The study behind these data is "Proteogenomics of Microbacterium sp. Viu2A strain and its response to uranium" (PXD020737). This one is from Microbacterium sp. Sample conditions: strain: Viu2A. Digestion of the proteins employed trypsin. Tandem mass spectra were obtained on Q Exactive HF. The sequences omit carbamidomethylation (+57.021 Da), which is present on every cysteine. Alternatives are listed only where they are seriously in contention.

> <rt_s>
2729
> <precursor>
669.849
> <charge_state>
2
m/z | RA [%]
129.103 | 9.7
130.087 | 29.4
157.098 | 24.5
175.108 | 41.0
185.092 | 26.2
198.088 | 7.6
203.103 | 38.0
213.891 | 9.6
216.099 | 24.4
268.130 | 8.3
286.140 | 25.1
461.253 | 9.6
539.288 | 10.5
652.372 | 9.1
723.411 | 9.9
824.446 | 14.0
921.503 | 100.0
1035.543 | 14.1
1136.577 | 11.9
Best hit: TTTNPTALTAGYK
Match probability: 0.99
Modifications: none; Molecular formula: C58H95N15O21; Monoisotopic mass: 1337.6827 Da; Bonds covered: 7 of 12; Precursor neutral mass: 1337.683 Da
Peaks accounted for:
129.103	y1-H2O
130.087	y1-NH3
175.108	a2
185.092	b2-H2O
198.088	internal TN-H2O
203.103	b2
216.099	internal TN
286.140	b3-H2O
461.253	y9++
539.288	y5
652.372	y6
723.411	y7
824.446	y8
921.503	y9
1035.543	y10
1136.577	y11